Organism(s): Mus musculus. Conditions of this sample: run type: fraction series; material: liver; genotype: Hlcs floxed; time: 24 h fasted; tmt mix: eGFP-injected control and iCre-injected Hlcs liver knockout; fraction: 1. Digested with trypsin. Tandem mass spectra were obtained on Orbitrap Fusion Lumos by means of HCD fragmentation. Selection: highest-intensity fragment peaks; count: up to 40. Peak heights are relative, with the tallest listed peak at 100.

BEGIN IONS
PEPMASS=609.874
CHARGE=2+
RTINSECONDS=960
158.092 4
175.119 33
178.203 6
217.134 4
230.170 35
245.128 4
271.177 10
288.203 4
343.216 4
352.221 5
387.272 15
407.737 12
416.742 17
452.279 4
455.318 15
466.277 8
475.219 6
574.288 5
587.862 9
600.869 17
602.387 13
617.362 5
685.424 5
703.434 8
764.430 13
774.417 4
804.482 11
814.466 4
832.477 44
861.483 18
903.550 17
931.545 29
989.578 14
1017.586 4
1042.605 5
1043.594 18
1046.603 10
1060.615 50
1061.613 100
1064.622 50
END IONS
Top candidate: [TMT6plex]-KPFTEVIR (confidence 0.45) or K[TMT6plex]PFTEVIR (confidence 0.45)
Interpreted peaks, taking the likeliest candidate: 158.09 = y1-NH3, 175.12 = y1, 217.13 = PF-CO internal, 230.17 = whole tag, 245.13 = PF internal, 271.18 = y2-NH3, 288.20 = y2, 343.22 = b4-H2O 2+, 352.22 = b4 2+, 387.27 = y3, 407.74 = b5-H2O 2+, 416.74 = b5 2+, 455.32 = b2, 466.28 = b6 2+, 475.22 = PFTE internal, 574.29 = PFTEV internal, 600.87 = prec-H2O 2+, 602.39 = b3, 617.36 = y5, 685.42 = b4-H2O, 703.43 = b4, 764.43 = y6, 804.48 = a5, 814.47 = b5-H2O, 832.48 = b5, 861.48 = y7, 903.55 = a6, 931.55 = b6